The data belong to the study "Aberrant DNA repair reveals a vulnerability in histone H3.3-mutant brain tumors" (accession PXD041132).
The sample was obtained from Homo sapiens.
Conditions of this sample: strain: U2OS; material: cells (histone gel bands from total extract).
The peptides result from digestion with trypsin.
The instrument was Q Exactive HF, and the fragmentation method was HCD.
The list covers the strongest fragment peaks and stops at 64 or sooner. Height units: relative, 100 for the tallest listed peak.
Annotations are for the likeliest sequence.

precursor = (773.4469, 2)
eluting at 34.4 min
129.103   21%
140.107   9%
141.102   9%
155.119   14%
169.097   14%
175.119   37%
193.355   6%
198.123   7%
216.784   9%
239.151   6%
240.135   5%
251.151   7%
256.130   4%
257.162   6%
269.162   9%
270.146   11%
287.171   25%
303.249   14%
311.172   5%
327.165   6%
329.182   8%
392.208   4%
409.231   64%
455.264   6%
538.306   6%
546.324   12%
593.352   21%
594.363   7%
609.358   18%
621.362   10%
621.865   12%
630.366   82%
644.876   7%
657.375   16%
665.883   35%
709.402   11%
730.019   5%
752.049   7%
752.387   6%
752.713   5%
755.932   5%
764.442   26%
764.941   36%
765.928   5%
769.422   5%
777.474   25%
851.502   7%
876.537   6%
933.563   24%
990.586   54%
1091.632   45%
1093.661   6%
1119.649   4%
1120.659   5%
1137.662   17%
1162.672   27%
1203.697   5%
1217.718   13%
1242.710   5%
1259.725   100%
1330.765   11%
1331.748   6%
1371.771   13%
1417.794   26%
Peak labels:
| m/z | ion |
|---|---|
| 141.102 | internal AP-28 |
| 169.097 | internal AP |
| 175.119 | y1 |
| 198.123 | b2-18 |
| 240.135 | internal APA |
| 256.130 | internal SAP |
| 269.162 | b3-18 |
| 270.146 | b3-17 |
| 287.171 | b3 |
| 327.165 | b8-17^2 |
| 392.208 | y3-17 |
| 409.231 | y3 |
| 455.264 | b5 |
| 538.306 | b6-18 |
| 546.324 | y9^2 |
| 593.352 | y4 |
| 621.362 | y11-18^2 |
| 621.865 | y11-18^2+i |
| 630.366 | y11^2 |
| 657.375 | y12-17^2 |
| 665.883 | y12^2 |
| 709.402 | y13^2 |
| 752.387 | b9-17 |
| 764.442 | p-18^2 |
| 764.941 | p-17^2 |
| 769.422 | b9 |
| 777.474 | y5 |
| 876.537 | y6 |
| 933.563 | y7 |
| 990.586 | y8 |
| 1091.632 | y9 |
| 1119.649 | b11-18 |
| 1120.659 | b11-18+i |
| 1137.662 | b11 |
| 1162.672 | y10 |
| 1242.710 | y11-17 |
| 1259.725 | y11 |
| 1330.765 | y12 |
| 1371.771 | b13 |
| 1417.794 | y13 |
Best candidate: KSAPATGGVK[Propionyl]K[Propionyl]PHR
ID confidence: fairly high
Modified residues: propionylation on K10 and propionylation on K11
Theoretical neutral mass: 1544.8787 Da
Intensity explained: 81%
Measured neutral mass: 1544.879 Da